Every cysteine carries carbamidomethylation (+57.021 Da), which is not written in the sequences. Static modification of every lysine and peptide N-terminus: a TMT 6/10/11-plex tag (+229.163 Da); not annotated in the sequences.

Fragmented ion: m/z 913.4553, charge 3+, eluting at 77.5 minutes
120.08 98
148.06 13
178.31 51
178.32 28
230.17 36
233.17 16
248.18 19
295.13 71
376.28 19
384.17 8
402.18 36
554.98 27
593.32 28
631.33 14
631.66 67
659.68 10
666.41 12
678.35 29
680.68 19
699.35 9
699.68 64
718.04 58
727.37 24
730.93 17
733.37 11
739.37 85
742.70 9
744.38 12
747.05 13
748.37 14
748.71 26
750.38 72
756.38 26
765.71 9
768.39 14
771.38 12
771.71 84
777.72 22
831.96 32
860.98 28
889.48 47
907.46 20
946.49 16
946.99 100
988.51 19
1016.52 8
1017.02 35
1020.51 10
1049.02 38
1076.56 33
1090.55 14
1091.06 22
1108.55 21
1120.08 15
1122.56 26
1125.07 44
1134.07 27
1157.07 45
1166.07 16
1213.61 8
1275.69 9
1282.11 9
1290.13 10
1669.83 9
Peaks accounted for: 148.06 = y1 | 295.13 = y2 | 666.41 = b5++ | 730.93 = b6++ | 831.96 = b8++ | 889.48 = b9++ | 946.99 = b10++ | 1020.51 = b11++ | 1049.02 = b12++ | 1122.56 = b13++ | 1166.07 = b14++ | 1157.07 = b14-H2O++ | 1213.61 = b15-H2O++ | 120.08 = immonium F | 230.17 = tag ion
Top candidate: KEEKEESDDDM[Oxidation]GFSLFE
Posterior probability: 0.90
Mods: oxidation on M11
Elemental formula: C110[13C]12H187N22[15N]3O43S
Backbone bonds with an ion: 11 of 16
Order taken from the database: K1-E5, S7-D8

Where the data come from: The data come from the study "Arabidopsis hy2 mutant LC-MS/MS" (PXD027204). This one is from Arabidopsis thaliana. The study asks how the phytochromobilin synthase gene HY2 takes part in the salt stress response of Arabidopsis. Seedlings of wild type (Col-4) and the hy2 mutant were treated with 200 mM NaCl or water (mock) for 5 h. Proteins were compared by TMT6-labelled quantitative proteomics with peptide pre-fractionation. Enzyme: trypsin. Instrument used: Orbitrap Fusion Lumos. Fragmentation used: HCD.